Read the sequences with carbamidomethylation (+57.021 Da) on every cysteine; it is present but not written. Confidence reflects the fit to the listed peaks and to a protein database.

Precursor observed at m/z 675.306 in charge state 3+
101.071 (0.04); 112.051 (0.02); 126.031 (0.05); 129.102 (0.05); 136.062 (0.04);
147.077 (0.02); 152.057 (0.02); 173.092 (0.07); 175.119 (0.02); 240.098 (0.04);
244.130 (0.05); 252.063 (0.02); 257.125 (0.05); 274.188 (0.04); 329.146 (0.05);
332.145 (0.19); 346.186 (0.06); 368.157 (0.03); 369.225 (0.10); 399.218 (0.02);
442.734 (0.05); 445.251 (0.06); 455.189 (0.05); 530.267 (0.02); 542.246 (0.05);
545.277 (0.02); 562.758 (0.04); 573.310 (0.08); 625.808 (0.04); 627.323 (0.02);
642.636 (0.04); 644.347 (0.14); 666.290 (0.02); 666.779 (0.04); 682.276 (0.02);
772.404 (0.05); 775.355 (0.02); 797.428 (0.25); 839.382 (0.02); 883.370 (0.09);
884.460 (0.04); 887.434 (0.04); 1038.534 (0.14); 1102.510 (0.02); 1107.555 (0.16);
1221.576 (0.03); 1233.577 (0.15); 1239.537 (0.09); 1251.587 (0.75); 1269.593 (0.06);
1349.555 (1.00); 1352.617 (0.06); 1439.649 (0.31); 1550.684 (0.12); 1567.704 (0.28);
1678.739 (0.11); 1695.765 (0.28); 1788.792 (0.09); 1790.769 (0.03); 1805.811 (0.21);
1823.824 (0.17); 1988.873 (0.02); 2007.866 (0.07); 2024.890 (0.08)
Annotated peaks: 1439.649: y(13) | 1567.704: y(14) | 1695.765: y(15) | 1805.811: y(16)-H2O | 1823.824: y(16) | 644.347: y(6) | 1550.684: y(14)-NH3 | 1678.739: b(15) | 1239.537: y(11) | 573.310: y(5) | 173.092: a(2) | 445.251: y(4) | 346.186: y(3) | 1352.617: y(12) | 329.146: b(3) | 772.404: y(7) | 101.071: Imm-Q | 887.434: y(8) | 175.119: y(1) | 839.382: y(15)-H2O²⁺ | 627.323: y(6)-NH3 | 775.355: y(14)-H2O²⁺
Peptide candidates:
#1 AEQQQSIDTNDQAQVGNR plus a sodium ion in place of a proton (+21.982 Da), site not determined - probable
Protein: Uncharacterized protein (A0A913X1R2)
Position in protein: 131-148
Taxon: Exaiptasia diaphana

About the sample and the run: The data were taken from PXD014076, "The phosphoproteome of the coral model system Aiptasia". The sample derives from Exaiptasia diaphana. Sample conditions: material: whole anemones; extract: TiO2 phosphopeptide enrichment after high pH fractionation. Enzyme: trypsin. Multiply charged fragments may be listed at their singly charged m/z, since the data were charge-deconvoluted.